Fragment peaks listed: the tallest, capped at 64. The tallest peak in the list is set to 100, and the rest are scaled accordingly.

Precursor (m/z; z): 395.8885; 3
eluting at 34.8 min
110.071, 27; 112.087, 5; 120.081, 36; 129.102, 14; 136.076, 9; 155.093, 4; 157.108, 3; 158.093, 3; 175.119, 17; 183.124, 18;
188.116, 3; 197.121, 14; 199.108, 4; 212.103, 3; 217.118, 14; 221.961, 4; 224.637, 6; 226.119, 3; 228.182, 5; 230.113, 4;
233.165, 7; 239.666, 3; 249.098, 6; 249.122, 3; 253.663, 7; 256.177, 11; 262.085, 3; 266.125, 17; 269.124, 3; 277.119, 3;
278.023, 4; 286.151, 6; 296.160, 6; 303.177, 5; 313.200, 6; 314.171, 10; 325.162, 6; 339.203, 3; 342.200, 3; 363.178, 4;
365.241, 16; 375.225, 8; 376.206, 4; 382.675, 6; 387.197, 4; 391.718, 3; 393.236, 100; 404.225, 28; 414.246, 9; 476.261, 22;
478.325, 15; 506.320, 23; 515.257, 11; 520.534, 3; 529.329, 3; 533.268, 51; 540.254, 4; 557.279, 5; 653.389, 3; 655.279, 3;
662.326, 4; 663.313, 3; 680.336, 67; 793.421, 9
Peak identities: 175.119 is y1, 303.177 is y2, 404.225 is y3, 533.268 is y4, 680.336 is y5, 793.421 is y6, 256.177 is b2, 393.236 is b3, 197.121 is b3^2, 506.320 is b4, 253.663 is b4^2, 653.389 is b5, 391.718 is b6^2, 157.108 is y1-H2O, 158.093 is y1-NH3, 286.151 is y2-NH3, 387.197 is y3-NH3, 515.257 is y4-H2O, 662.326 is y5-H2O, 663.313 is y5-NH3, 120.081 is b2-NH3^2, 375.225 is b3-H2O, 376.206 is b3-NH3, 188.116 is b3-H2O^2, 228.182 is a2, 365.241 is a3, 478.325 is a4, 212.103 is int TQ-H2O, 230.113 is int TQ, 249.122 is int FE-CO, 277.119 is int FE, 110.071 is imm(H), 112.087 is imm(R-NH3)
Best candidate: RVHLFETQR
Confidence: 0.99
Alternatives: none found
Modifications: none
Cleavages seen: 7 of 8
From protein: Roquin-2 (RC3H2, Q9HBD1)
Protein's organism: Homo sapiens
Observed mass: 1184.644 Da
Order not shown by the fragments: R1-V2

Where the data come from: Sample from Homo sapiens. Conditions of this sample: extract: HLA-I bound peptides (immunoprecipitation). There was no protease digestion in this experiment. How were the spectra acquired? On Orbitrap Fusion Lumos, using HCD.